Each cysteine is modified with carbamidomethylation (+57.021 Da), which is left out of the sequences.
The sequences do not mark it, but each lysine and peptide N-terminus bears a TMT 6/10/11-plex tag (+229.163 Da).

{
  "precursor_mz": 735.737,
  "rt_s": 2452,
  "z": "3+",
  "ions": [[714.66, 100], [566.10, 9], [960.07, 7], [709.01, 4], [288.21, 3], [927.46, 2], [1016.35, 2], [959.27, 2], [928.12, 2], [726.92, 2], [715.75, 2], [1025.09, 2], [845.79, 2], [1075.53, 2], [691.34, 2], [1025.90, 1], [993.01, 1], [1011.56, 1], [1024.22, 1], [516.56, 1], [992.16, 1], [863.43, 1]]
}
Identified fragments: y2 +IR 288.21 | y7(2+) 566.10 | y10(2+) +NGD 709.01 | b8 1075.53 | b14(2+) 1016.35
Putative IDs:
1. GEM[Oxidation]LLNGDKQEVEIR [probable, 90%]
Formula: C88[13C]8H163N23[15N]2O31S
Explained intensity: 13%
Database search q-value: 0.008

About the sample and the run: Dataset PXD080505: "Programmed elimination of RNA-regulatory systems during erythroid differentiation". Species in the dataset: Homo sapiens and Mus musculus. Experimental condition: material: sorted blood reticulocytes; method: TMT multiplexed, SPS-MS3 with FAIMS; fraction: BPRP fraction 03. Proteins were cut into peptides with trypsin. Fragmentation = CID. Low-resolution MS/MS; allow 0.5 m/z on fragment masses.